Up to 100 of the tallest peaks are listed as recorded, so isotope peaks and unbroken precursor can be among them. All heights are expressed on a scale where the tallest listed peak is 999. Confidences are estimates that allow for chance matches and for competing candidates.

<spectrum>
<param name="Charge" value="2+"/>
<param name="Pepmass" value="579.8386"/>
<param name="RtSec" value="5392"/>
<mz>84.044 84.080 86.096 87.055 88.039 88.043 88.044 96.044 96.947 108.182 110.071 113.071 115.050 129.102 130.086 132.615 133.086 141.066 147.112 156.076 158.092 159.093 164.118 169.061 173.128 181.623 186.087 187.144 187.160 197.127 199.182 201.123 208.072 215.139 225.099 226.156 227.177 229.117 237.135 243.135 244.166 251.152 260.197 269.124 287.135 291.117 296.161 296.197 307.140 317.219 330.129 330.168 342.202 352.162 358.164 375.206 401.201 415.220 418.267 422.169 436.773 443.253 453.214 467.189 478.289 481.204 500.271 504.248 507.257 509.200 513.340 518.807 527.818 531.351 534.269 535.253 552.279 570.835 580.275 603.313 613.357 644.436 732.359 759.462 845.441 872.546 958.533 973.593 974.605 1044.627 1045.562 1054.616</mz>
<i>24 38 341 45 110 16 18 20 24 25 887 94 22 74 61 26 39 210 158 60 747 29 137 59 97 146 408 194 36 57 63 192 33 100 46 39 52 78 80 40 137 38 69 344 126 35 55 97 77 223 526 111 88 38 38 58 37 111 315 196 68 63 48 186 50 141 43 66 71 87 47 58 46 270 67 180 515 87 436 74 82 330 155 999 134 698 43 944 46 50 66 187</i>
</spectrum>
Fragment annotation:
* 147.112 = y1
* 260.197 = y2
* 317.219 = y3
* 418.267 = y4
* 531.351 = y5
* 644.436 = y6
* 759.462 = y7
* 872.546 = y8
* 436.773 = y8(2+)
* 973.593 = y9
* 1044.627 = y10
* 186.087 = b2
* 287.135 = b3
* 129.102 = y1-18
* 130.086 = y1-17
* 513.340 = y5-18
* 169.061 = b2-17
* 269.124 = b3-18
* 87.055 = a1
* 158.092 = a2
* 570.835 = prec-18(2+)
* 187.144 = int(TI-28)
* 197.127 = int(TI-18)
* 199.182 = int(IL-28)
* 201.123 = int(ID-28)
* 215.139 = int(TI)
* 227.177 = int(IL)
* 229.117 = int(ID)
* 330.168 = int(TID)
* 342.202 = int(IDI)
* 401.201 = int(ATID)
* 443.253 = int(TIDI)
* 84.080 = immonium K-17
* 86.096 = immonium L/I
* 88.039 = immonium D
* 974.605 = y9 13C
Match: NATIDILTGLK
Match confidence: 0.99
Other contenders: none in contention
Molecular formula: C51H91N13O17
Calculated monoisotopic mass: 1157.6656 Da
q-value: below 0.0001
Measured neutral mass: 1157.663 Da
Residues whose order the peaks leave open: none

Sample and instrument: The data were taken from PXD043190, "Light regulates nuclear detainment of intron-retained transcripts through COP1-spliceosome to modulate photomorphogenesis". Source organism: Arabidopsis thaliana. Recorded for this sample: genotype: DCS2 overexpression (YFP tag); treatment: immunoprecipitation bait DCS2 (YFP tag). The protein sample was treated with trypsin for digestion. Acquisition: HCD on Orbitrap Fusion.